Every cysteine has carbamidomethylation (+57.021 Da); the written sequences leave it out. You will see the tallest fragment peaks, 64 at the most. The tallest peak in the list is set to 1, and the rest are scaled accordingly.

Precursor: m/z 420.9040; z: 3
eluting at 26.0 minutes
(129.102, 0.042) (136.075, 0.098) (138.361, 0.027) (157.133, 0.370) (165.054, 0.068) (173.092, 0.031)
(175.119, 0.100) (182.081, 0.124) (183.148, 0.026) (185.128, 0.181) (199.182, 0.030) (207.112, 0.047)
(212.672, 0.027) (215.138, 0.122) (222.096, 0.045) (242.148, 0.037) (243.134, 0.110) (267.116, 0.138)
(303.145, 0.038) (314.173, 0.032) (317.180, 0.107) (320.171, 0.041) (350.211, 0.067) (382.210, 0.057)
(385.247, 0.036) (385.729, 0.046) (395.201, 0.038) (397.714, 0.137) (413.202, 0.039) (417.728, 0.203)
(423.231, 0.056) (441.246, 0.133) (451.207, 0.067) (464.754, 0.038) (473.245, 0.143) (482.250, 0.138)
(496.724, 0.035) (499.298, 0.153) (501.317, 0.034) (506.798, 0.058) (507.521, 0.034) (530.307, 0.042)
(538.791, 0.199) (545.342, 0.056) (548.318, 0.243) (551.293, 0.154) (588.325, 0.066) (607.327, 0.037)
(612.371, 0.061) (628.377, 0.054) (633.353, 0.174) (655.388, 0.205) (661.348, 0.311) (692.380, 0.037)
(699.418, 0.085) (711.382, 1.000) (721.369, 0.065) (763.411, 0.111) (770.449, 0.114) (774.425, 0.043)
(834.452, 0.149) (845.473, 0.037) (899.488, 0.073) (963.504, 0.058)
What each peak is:
175.12	y1 +R
545.34	y4 +ELK
692.38	y5 +M[+15.9949]
763.41	y6 +A
382.21	y6++
834.45	y7 +A
417.73	y7++
963.50	y8 +E
482.25	y8++
538.79	y9++ +L
185.13	b2 +AL
628.38	y5-CH4SO
699.42	y6-CH4SO
350.21	y6-CH4SO++
770.45	y7-CH4SO
385.73	y7-CH4SO++
899.49	y8-CH4SO
473.25	y8-H2O++
157.13	a2
314.17	int. LEA
Peptide call: ALLEAAM[+15.9949]ELKR (99%)
Modifications: oxidation on M7
Calculated monoisotopic mass: 1259.6908 Da
Explained intensity: 34%
Backbone bonds with an ion: 7 of 10
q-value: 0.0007
Species: Ferrimicrobium acidiphilum

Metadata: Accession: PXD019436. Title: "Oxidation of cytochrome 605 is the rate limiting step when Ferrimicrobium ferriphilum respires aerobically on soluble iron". Sampled organism(s): Ferrimicrobium acidiphilum DSM 19497. The study asks which respiratory proteins let the acidophilic actinobacterium Ferrimicrobium acidiphilum oxidise extracellular ferrous iron, combining in situ absorbance kinetics on intact cells with genomic and proteomic analysis. For the proteome, a single cell pellet was digested and fractionated offline into 12 fractions, each analysed by LC-MS/MS. Protein cleavage by trypsin. Fragmentation by HCD; spectra measured on Orbitrap Fusion.